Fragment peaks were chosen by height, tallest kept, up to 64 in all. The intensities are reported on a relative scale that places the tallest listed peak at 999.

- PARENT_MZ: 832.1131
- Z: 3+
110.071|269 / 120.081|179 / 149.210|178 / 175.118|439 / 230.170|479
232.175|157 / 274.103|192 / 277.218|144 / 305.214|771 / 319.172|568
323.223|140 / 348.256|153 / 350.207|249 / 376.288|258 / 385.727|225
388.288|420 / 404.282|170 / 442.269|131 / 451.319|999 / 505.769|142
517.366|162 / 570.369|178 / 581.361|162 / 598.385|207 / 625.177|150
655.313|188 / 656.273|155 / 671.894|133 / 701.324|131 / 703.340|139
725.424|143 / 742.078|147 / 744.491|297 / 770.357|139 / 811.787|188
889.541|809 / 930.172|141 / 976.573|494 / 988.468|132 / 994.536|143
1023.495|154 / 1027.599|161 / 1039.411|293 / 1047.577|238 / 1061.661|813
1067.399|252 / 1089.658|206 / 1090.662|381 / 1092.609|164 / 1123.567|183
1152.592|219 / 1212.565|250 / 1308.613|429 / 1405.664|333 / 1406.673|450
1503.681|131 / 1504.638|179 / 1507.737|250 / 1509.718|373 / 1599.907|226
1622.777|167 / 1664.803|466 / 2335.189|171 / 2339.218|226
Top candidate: (+304.21)-RLLSDSLPPSTGTFQEAQSR
P(correct): 0.90
Competing matches: n/a
Modifications: a TMTpro tag on the N-terminus; Monoisotopic mass: 2493.3148 Da; Intensity explained: 31%; Protein: Talin-1 (Tln1, P26039); Position in protein: 1222-1241; Taxon: Mus musculus; Measured neutral mass: 2493.317 Da
Marked peaks: 1061.661 (a7), 889.541 (b5), 305.214 (cleaved tag), 976.573 (b6), 1406.673 (y13 M+1), 175.118 (y1), 1308.613 (y12), 1405.664 (y13), 1089.658 (b7), 120.081 (immonium F), 1023.495 (y9), 703.340 (y13^2), 701.324 (y6-NH3)

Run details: The biological source of the sample is Mus musculus. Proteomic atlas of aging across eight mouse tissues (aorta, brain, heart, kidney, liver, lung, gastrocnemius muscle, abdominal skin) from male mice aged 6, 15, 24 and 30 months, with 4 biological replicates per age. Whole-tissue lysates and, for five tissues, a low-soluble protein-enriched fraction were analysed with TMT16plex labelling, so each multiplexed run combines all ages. Recorded for this sample: strain: C57BL/6J; genotype: wild type; mixed in run: ages 6, 15, 24 and 30 months. Peptides were produced with trypsin as the protease. Instrument | Orbitrap Fusion Lumos.